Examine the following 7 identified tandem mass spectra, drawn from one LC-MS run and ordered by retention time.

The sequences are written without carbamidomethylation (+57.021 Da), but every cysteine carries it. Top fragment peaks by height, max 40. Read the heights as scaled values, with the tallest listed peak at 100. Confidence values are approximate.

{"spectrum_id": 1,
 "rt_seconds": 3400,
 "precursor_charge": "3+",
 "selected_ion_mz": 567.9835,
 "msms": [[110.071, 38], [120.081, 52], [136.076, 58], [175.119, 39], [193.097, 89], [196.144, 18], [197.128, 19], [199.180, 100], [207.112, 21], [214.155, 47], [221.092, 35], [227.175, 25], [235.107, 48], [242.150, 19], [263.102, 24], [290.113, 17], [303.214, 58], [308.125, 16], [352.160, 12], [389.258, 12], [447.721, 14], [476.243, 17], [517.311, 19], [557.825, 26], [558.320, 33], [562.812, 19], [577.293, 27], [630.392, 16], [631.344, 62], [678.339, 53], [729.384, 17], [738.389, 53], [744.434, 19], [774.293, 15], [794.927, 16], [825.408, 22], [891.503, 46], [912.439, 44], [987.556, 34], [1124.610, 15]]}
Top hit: LIVDHHGTAQLQTLR
Match confidence: near certain, 99%
Formula: C74H124N24O22
Precursor mass error: -2.1 ppm
Intensity explained: 36%
Residues whose order the peaks leave open: V3-D4, G7-Q10, Q12-L14
Peaks accounted for:
  110.07 imm H
  175.12 y1
  199.18 a2
  227.18 b2
  352.16 internal-VDH
  517.31 y4
  562.81 y10++
  630.39 y5
  631.34 y11++
  729.38 y13-H2O++
  738.39 y13++
  794.93 y14++
  987.56 y9
  1124.61 y10
Likely also present: GYSFTTTAER (2+), giving b2 221.09, b3 308.13, y4 476.24, y5 577.29, y6 678.34, y7 825.41, y8 912.44

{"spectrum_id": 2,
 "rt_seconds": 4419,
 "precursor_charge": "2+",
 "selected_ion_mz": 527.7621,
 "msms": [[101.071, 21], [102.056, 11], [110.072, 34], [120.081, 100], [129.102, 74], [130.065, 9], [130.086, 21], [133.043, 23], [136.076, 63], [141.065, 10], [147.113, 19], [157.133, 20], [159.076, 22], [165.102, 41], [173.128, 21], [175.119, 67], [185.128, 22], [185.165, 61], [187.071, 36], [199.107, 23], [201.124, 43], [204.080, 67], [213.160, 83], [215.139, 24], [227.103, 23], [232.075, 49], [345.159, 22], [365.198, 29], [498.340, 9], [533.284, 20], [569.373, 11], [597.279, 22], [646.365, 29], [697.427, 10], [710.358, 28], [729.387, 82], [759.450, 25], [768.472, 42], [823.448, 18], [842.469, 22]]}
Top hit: CAILM(+15.99)FQR
Match confidence: near certain, 99%
Formula: C45H75N13O12S2
Precursor mass error: -0.3 ppm
Intensity explained: 36%
Residues whose order the peaks leave open: C1-A2, M5-Q7
Peaks accounted for:
  101.07 imm Q
  120.08 imm F
  133.04 a1
  175.12 y1
  204.08 a2
  232.08 b2
  345.16 b3
  533.28 y4-CH4SO
  597.28 y4
  646.37 y5-CH4SO
  710.36 y5
  759.45 y6-CH4SO
  823.45 y6

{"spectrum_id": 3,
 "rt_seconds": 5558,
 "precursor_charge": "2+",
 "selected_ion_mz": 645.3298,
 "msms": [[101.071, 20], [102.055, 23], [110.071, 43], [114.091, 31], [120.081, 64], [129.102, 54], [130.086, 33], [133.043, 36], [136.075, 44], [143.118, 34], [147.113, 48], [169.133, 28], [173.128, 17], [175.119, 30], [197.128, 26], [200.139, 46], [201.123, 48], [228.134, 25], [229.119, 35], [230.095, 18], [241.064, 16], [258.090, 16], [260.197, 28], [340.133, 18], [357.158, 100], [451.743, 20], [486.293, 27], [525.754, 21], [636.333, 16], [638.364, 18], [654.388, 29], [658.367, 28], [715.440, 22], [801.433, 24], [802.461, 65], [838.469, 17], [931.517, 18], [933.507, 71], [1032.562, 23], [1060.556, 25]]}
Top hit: CPVMSLQDVIK
Match confidence: near certain, 99%
Formula: C55H96N14O17S2
Precursor mass error: -5.3 ppm
Intensity explained: 42%
Residues whose order the peaks leave open: C1-P2, L6-V9
Peaks accounted for:
  101.07 imm Q
  129.10 y1-H2O
  130.09 y1-NH3
  133.04 a1
  147.11 y1
  230.10 a2
  258.09 b2
  260.20 y2
  357.16 b3
  636.33 precursor-H2O++
  715.44 y6
  802.46 y7
  933.51 y8
  1032.56 y9

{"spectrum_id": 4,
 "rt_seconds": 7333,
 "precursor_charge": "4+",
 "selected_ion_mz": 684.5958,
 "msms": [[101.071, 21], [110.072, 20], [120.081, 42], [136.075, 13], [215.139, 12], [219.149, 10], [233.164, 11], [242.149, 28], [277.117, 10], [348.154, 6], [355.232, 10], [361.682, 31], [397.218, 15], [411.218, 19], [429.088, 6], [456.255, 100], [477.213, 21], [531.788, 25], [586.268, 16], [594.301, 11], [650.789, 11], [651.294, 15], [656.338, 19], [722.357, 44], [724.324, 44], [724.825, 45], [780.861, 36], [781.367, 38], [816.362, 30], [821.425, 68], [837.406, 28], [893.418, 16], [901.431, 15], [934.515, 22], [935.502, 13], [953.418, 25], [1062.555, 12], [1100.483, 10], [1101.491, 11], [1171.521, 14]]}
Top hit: VGTHQAQVLQLLFEAFHCAEPPSR
Match confidence: near certain, 99%
Formula: C122H187N35O35S
Precursor mass error: -4.0 ppm
Intensity explained: 90%
Residues whose order the peaks leave open: V1-A6, A19-E20, P21-R24
Peaks accounted for:
  101.07 imm Q
  110.07 imm H
  120.08 imm F
  242.15 internal-LQ
  277.12 internal-FE
  348.15 internal-FEA
  355.23 internal-LQL
  361.68 b7++
  411.22 b8++
  456.26 y4
  477.21 y8++
  531.79 b10++
  586.27 y10++
  594.30 b6
  650.79 y11++
  651.29 y11++ 13C
  656.34 y6
  722.36 b7
  724.32 y12++
  724.83 y12++ 13C
  780.86 y13++
  781.37 y13++ 13C
  816.36 y7
  821.43 b8
  837.41 y14++
  901.43 y15++
  934.52 b9
  953.42 y8
  1062.56 b10
  1100.48 y9
  1101.49 y9 13C
  1171.52 y10

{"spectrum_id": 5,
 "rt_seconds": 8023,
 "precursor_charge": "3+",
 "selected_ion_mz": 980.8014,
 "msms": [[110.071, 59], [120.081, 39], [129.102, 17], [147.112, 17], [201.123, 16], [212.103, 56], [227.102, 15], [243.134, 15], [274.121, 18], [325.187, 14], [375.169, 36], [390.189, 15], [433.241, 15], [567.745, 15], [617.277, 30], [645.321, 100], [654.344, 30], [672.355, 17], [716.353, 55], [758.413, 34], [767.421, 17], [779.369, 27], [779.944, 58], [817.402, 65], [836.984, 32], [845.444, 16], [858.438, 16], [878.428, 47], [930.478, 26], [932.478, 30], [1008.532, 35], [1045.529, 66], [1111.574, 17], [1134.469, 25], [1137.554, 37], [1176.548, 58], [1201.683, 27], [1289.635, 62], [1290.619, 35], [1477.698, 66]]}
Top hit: CLTPTDYDVSVVLPENPITYSWEGGK
Match confidence: very likely, 90%
Formula: C132H198N30O44S
Precursor mass error: -2.6 ppm
Intensity explained: 22%
Residues whose order the peaks leave open: C1-L2, P4-Y7, D8-L13, P14-N16, P17-G25
Peaks accounted for:
  129.10 y1-H2O
  147.11 y1
  274.12 b2
  325.19 internal-NPI
  375.17 b3
  1045.53 y19++
  1134.47 b10-H2O
  1137.55 y10
  1477.70 y13
Likely also present: GTALESLIMDITAPDSQAK (2+), giving y4 433.24, y6 645.32, b7 672.36, y7 716.35, y8 817.40, y11 1176.55, y12 1289.64

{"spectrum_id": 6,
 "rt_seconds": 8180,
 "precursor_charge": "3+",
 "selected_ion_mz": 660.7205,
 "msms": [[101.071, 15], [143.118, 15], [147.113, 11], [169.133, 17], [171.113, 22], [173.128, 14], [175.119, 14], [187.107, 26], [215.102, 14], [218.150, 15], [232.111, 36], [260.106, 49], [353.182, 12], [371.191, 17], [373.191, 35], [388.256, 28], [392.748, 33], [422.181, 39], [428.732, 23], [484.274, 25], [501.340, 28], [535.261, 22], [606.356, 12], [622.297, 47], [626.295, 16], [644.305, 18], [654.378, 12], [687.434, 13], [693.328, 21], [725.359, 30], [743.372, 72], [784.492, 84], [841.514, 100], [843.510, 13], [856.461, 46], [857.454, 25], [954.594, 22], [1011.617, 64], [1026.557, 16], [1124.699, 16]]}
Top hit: CVLPSSVIIGLGPSVLGLAK
Match confidence: near certain, 99%
Formula: C90H158N22O25S
Precursor mass error: -4.7 ppm
Intensity explained: 74%
Residues whose order the peaks leave open: C1-V2, P4-S6, S14-V15, G17-L18
Peaks accounted for:
  143.12 internal-IG-CO
  147.11 y1
  171.11 internal-IG
  187.11 internal-SV
  218.15 y2
  232.11 a2
  260.11 b2
  371.19 internal-PSSV
  373.19 b3
  388.26 y4
  392.75 y8++
  484.27 internal-PSSVI
  501.34 y5
  626.30 b6-H2O
  644.31 b6
  687.43 y7
  725.36 b7-H2O
  743.37 b7
  784.49 y8
  841.51 y9
  856.46 b8
  954.59 y10
  1011.62 y11
  1026.56 b10
  1124.70 y12

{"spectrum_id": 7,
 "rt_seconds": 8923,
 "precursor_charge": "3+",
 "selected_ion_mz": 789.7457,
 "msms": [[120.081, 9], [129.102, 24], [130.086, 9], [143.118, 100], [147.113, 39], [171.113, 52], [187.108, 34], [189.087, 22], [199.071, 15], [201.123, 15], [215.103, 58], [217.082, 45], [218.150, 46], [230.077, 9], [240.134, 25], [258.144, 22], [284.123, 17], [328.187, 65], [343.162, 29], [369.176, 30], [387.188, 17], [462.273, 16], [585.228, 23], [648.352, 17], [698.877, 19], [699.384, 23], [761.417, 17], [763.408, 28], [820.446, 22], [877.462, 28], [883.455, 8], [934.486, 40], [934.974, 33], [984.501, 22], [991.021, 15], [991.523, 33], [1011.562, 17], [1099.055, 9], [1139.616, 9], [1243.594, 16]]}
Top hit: GLSELNDIETGVQHILADMIAK
Match confidence: near certain, 99%
Formula: C102H171N27O35S
Precursor mass error: +0.0 ppm
Intensity explained: 71%
Residues whose order the peaks leave open: G1-L2, D7-I8, G11-V12, H14-I15, L16-D18, M19-I20
Peaks accounted for:
  129.10 y1-H2O
  130.09 y1-NH3
  143.12 a2
  147.11 y1
  171.11 b2
  189.09 internal-SE-CO
  199.07 internal-SE-H2O
  201.12 y2-NH3
  217.08 internal-SE
  218.15 y2
  230.08 internal-ND
  240.13 b3-H2O
  258.14 b3
  343.16 internal-LND
  369.18 b4-H2O
  387.19 b4
  462.27 y4
  648.35 y12++
  698.88 y13++
  699.38 y13++ 13C
  761.42 y7
  763.41 y14++
  877.46 y16++
  934.49 y17++
  991.02 y18++
  991.52 y18++ 13C
  1011.56 y9
  1099.06 y20++
  1139.62 y10

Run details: The sample originates from Mus musculus. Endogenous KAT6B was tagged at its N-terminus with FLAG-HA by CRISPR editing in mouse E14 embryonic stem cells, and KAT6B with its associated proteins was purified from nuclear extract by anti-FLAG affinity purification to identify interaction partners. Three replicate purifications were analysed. Sample conditions: strain: E14 embryonic stem cells; material: nuclear extract; genotype: endogenous N-terminal FLAG-HA-tagged Kat6b; treatment: FLAG affinity purification, bait KAT6B; extract: anti-FLAG pull-down eluate, in-gel trypsin digest. For digestion, trypsin was used. How were the spectra acquired? On Orbitrap Fusion Lumos, using HCD.